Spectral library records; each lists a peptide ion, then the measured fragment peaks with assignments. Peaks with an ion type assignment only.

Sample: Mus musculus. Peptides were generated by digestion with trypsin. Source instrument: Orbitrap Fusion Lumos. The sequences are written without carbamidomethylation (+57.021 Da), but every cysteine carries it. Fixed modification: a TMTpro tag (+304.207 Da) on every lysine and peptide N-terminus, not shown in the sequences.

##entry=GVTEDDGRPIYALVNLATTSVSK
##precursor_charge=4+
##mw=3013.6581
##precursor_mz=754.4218
peak_mz    Relative % Ion
--------------------------------
136.075    12         imm(Y)
305.214    14         tag ion
451.319    55         y1
538.351    63         y2
637.419    11         y3
672.857    7          b10++
724.451    12         y4
825.498    6          y5
921.445    8          b6
926.545    6          y6
1507.770   33         b11
1550.808   7          a12
1578.805   76         b12
1663.894   10         a13
1691.889   100        b13
1790.956   43         b14
1876.999   6          a15
1904.997   99         b15
2018.080   20         b16
Certainty: almost certain

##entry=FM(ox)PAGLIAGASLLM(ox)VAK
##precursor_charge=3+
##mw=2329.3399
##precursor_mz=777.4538
peak_mz    Relative % Ion
--------------------------------
120.080    38         imm(F)
305.214    32         tag ion
451.319    100        y1
452.282    9          b1
522.356    58         y2
599.317    26         b2
621.424    28         y3
768.459    11         y4
817.545    9          y5-CH4SO
824.428    94         b5
873.514    9          b6-CH4SO
937.511    92         b6
1050.596   47         b7
Certainty: almost certain

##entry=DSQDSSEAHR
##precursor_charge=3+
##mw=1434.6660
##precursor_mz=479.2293
peak_mz    Relative % Ion
--------------------------------
110.071    56         imm(H)
158.092    12         y1-NH3
175.119    84         y1
209.103    8          internal-AH
247.627    13         y4-H2O++
295.151    14         y2-NH3
300.148    9          y5++
305.214    26         tag ion
312.177    21         y2
366.187    10         y3-NH3
383.214    55         y3
420.240    100        b1
489.262    21         b2-H2O
494.246    8          y4-H2O
495.230    7          y4-NH3
507.272    53         b2
512.256    40         y4
599.288    53         y5
607.336    9          a3
635.330    22         b3
686.320    60         y6
733.330    10         b4-NH3
750.356    27         b4
783.332    10         y7-H2O
801.346    37         y7
912.373    8          y8-NH3
Certainty: almost certain

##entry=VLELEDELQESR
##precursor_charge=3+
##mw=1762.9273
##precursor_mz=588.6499
peak_mz    Relative % Ion
--------------------------------
158.092    3          y1-NH3
175.119    9          y1
215.139    5          internal-LE-CO
217.082    4          internal-ES
227.066    4          internal-ED-H2O
243.134    6          internal-LE
245.076    10         internal-ED
262.151    21         y2
305.214    8          tag ion
358.161    6          internal-LED
376.288    11         a1
391.193    13         y3
404.282    42         b1
501.241    4          y4-H2O
502.225    9          y4-NH3
517.366    38         b2
519.252    29         y4
618.414    10         a3
632.336    29         y5
646.409    100        b3
731.498    4          a4
743.366    7          y6-H2O
759.493    24         b4
761.378    20         y6
876.404    39         y7
888.535    7          b5
987.434    9          y8-H2O
1003.561   10         b6
1005.446   18         y8
1118.530   4          y9
1132.603   6          b7
Certainty: almost certain